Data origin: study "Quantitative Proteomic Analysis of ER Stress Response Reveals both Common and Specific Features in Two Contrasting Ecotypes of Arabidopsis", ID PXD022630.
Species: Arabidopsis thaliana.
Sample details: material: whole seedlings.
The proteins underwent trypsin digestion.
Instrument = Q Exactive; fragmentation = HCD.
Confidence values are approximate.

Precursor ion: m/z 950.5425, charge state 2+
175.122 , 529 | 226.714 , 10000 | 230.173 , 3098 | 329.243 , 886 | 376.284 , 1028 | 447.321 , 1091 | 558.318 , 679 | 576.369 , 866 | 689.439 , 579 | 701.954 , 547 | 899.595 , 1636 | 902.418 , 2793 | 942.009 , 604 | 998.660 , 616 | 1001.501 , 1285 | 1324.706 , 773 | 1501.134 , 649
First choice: [TMT6plex]-VNDDNDVPIIEAK[TMT6plex]
Probability correct: 99%
Next best: nothing close
Formula: C77[13C]8H140N18[15N]2O28
Precursor error: +18.4 ppm
Intensity explained: 58%
Measured neutral mass: 1899.070 Da
Peaks accounted for: whole tag = 230.173, b1 = 329.243, y1 = 376.284, y2 = 447.321, b3 = 558.318, y3 = 576.369, y4 = 689.439, y6 = 899.595, b6 = 902.418, parent-NH3²⁺ = 942.009, y7 = 998.660, b7 = 1001.501, b10 = 1324.706